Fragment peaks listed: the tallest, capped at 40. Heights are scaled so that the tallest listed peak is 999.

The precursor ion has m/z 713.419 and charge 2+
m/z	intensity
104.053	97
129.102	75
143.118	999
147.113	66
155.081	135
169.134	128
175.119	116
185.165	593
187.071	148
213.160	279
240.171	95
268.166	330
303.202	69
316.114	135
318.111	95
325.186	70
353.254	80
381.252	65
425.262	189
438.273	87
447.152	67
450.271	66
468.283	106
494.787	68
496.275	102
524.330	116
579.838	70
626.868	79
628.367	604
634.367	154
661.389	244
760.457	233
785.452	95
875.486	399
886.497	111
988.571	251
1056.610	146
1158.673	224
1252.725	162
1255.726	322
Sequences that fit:
1. [Carbamidomethyl]-LPGLIDVHVHLR - likely, 80%
2. another sequence or form - unlikely, 20%
Peaks accounted for:
* 143.12 = a1
* 155.08 = internal PG
* 175.12 = y1
* 240.17 = a2
* 268.17 = b2
* 325.19 = b3
* 381.25 = internal PGLI
* 425.26 = y3
* 438.27 = b4
* 494.79 = y8^2
* 496.28 = internal PGLID
* 524.33 = y4
* 579.84 = y10^2
* 628.37 = y11^2
* 661.39 = y5
* 760.46 = y6
* 875.49 = y7
* 988.57 = y8
* 1158.67 = y10
* 1255.73 = y11

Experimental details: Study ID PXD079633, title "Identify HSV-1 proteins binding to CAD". The sample was taken from Homo sapiens. Experimental condition: strain: HEK293T; material: cell lysate; genotype: overexpression of Flag-tagged CAD; treatment: HSV-1 infection. Proteolysis: trypsin. Spectra were acquired by HCD fragmentation; the instrument was Q Exactive.